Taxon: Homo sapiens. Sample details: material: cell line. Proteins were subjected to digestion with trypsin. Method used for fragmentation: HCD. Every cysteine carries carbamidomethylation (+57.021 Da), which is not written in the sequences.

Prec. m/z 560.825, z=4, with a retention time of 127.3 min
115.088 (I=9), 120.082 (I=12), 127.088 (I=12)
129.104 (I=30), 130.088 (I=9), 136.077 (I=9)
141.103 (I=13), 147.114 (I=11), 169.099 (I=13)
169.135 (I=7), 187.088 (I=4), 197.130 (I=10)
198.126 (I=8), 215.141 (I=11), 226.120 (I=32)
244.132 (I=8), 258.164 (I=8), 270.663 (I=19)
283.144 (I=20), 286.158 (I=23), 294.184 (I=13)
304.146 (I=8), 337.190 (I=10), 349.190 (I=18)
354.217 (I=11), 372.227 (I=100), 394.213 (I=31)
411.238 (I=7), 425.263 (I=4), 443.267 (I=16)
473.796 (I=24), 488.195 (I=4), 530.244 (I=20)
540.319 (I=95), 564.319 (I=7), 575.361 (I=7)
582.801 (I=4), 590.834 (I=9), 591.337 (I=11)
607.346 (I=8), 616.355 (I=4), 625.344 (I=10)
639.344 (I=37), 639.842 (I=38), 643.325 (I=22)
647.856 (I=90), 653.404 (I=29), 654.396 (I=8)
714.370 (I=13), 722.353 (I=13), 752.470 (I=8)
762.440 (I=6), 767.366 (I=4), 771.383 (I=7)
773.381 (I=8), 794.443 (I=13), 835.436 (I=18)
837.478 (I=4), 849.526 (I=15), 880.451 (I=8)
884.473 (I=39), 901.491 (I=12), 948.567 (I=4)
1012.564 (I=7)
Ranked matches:
1. M[Oxidation]RPEIAGLKPANPPVLPAPQK, very high
Modifications: oxidation on M1
Share of listed intensity explained: 78%
Bond coverage: 16 of 20
From protein: Endoplasmic reticulum mannosyl-oligosaccharide 1,2-alpha-mannosidase (MAN1B1, Q9UKM7)
Location: 121-141
Species: Homo sapiens
Measured neutral mass: 2239.271 Da
Order not shown by the fragments: M1-R2, P3-E4, P10-A11, P19-Q20
Ion assignments: 147.114 (y1); 372.227 (y3); 443.267 (y4); 540.319 (y5); 270.663 (y5²⁺); 653.404 (y6); 752.470 (y7); 849.526 (y8); 425.263 (y8²⁺); 473.796 (y9²⁺); 304.146 (b2); 530.244 (b4); 643.325 (b5); 714.370 (b6); 771.383 (b7); 884.473 (b8); 1012.564 (b9); 590.834 (b11²⁺); 647.856 (b12²⁺); 794.443 (b15²⁺); 129.104 (y1-H2O); 130.088 (y1-NH3); 354.217 (y3-H2O); 948.567 (b9-CH4SO); 639.344 (b12-NH3²⁺); 141.103 (PA-CO internal); 169.099 (PA internal); 169.135 (PV-CO internal); 197.130 (PV internal); 198.126 (PQ-CO internal); 226.120 (PQ internal); 283.144 (PAN internal); 294.184 (PPV internal); 394.213 (PAPQ internal); 411.238 (KPAN internal); 575.361 (PPVLPA internal); 591.337 (b11²⁺ 13C); 639.842 (b12-NH3²⁺ 13C)